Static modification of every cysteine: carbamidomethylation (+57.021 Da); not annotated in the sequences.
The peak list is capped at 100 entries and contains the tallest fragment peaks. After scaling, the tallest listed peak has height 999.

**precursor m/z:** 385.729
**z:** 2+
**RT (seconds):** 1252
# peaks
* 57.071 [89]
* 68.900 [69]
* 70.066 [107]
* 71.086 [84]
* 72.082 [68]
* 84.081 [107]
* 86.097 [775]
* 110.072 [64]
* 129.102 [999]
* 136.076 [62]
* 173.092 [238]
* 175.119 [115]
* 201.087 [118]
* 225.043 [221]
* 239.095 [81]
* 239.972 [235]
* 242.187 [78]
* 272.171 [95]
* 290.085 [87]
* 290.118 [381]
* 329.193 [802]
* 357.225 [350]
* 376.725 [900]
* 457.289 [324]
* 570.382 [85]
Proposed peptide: EALKGPR (very high, 99%)
Modifications: none
Chemical formula: C33H59N11O10
Monoisotopic mass: 769.4446 Da
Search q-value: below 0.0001
From protein: Nitronate monooxygenase (nmoA, Q9HWH9)
Position in protein: 256-262
Taxon: Pseudomonas aeruginosa
Observed mass: 769.443 Da
Order not shown by the fragments: E1-A2
Interpreted peaks: Imm-P (70.066); Imm-K-NH3 (84.081); Imm-L/I (86.097); a2 (173.092); y1 (175.119); b2 (201.087); internal LK (242.187); y2 (272.171); y3 (329.193); precursor-H2O++ (376.725); y4 (457.289)

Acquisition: Material from Pseudomonas aeruginosa PAO1 was analysed. Recorded for this sample: strain: PAO1; material: cell lysate; medium: iron-starvation medium. The digesting enzyme was trypsin. Tandem mass spectra were obtained on Q Exactive.